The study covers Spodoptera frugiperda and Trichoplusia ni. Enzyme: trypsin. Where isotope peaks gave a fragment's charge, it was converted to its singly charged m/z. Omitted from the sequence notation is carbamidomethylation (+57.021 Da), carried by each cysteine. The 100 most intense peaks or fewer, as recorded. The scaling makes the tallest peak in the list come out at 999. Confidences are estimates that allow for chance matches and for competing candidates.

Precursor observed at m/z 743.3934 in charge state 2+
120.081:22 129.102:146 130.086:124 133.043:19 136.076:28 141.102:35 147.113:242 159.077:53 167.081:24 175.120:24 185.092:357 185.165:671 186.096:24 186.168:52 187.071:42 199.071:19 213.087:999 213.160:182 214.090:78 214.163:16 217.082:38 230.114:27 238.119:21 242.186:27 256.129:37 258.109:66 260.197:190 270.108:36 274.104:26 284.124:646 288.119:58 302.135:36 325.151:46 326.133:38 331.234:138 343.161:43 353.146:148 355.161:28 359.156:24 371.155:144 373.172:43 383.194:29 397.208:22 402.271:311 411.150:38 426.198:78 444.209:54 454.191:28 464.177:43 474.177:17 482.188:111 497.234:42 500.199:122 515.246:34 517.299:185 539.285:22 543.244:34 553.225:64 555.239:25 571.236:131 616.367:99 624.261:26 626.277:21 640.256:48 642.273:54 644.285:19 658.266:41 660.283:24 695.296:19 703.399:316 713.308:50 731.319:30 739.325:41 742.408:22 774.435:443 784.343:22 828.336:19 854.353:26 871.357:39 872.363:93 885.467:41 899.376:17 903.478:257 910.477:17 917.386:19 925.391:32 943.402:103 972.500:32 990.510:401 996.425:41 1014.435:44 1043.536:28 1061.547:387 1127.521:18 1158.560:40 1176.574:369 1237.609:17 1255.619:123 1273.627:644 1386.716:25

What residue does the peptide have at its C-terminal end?
K = lysine.

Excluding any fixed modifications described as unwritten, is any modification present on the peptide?
None to report.

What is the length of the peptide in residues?
Residue count: 15.

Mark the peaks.
y1 (147.113); y2 (260.197); y3 (331.234); y4 (402.271); y5 (517.299); y6 (616.367); y7 (703.399); y8 (774.435); y9 (903.478); y10 (990.510); y11 (1061.547); y12 (1176.574); y13 (1273.627); y14 (1386.716); b2 (213.160); y1-H2O (129.102); y1-NH3 (130.086); y2-H2O (242.186); y9-H2O (885.467); y10-H2O (972.500); y11-H2O (1043.536); y12-H2O (1158.560); y13-H2O (1255.619); a2 (185.165); int AS (159.077); int PD-CO (185.092); int DA (187.071); int SE-H2O (199.071); int PD (213.087); int SE (217.082); int DAA (258.109); int ASE-H2O (270.108); int DAS (274.104); int PDA (284.124); int ASE (288.119); int SVD (302.135); int ASEA (359.156); int PDAS (371.155); int ASVD (373.172); int LPDA (397.208); int PDASE (500.199); int PDASEA (571.236); int PD-CO isotope (186.096); a2 isotope (186.168); int PD isotope (214.090); b2 isotope (214.163)

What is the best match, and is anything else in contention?
  VLPDASEASVDAALK | 0.99

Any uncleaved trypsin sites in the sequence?
None present.